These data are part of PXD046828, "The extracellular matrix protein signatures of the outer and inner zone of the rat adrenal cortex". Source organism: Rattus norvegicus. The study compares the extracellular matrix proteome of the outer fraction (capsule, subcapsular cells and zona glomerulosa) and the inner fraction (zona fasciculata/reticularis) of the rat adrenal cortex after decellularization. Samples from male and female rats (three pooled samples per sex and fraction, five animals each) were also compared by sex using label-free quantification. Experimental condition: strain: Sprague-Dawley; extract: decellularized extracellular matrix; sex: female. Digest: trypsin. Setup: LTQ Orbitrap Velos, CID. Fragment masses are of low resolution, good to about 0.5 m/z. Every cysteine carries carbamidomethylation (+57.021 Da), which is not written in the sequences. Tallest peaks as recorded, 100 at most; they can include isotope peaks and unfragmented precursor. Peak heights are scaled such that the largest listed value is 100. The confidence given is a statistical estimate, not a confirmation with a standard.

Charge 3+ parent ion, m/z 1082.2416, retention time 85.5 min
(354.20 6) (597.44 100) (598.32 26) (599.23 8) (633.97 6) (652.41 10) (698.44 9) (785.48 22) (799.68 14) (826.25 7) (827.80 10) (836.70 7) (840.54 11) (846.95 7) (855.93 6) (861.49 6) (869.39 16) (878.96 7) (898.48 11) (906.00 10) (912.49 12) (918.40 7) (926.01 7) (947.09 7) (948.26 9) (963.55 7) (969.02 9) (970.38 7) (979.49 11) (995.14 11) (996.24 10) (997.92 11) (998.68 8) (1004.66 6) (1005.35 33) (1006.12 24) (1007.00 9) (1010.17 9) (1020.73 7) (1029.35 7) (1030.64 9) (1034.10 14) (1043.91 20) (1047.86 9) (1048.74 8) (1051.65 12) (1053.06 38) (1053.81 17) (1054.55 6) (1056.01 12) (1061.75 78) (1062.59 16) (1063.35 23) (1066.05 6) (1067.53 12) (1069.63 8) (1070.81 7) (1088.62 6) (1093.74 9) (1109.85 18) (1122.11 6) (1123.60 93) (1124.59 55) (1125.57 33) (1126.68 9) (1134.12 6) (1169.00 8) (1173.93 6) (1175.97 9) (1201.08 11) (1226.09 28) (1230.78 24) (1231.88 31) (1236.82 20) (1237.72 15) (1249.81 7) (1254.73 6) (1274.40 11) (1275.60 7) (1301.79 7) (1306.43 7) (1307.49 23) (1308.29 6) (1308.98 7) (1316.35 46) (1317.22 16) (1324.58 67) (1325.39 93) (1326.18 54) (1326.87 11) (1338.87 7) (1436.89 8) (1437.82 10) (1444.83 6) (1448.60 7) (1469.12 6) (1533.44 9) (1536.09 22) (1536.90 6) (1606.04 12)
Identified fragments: y5 = 597.44 | y5 isotope = 598.32 | y6 = 698.44 | y7 = 785.48 | y8 = 898.48 | y27+++ = 948.26 | b20++ or y29+++ = 1005.35 | y19++ = 1056.01 | b21++ = 1061.75 | y10 = 1123.60 | y10 isotope = 1124.59 | b24++ = 1230.78 | y11 = 1236.82 | y11 isotope = 1237.72 | b13-NH3 = 1254.73 | b25++ = 1274.40 | b26++ = 1324.58 | y13 = 1436.89 | b30++ or y14 = 1536.09
First choice: CAATNAAGTTQSHVLLLVQ[+0.9840]ALPQISTPPEVR
Confidence: 45%
Could also be: CAATNAAGTTQSHVLLLVQALPQ[+0.9840]ISTPPEVR, 15%; CAATN[+0.9840]AAGTTQSHVLLLVQALPQISTPPEVR, 10%; CAATNAAGTTQ[+0.9840]SHVLLLVQALPQISTPPEVR, 10%; something else, 20%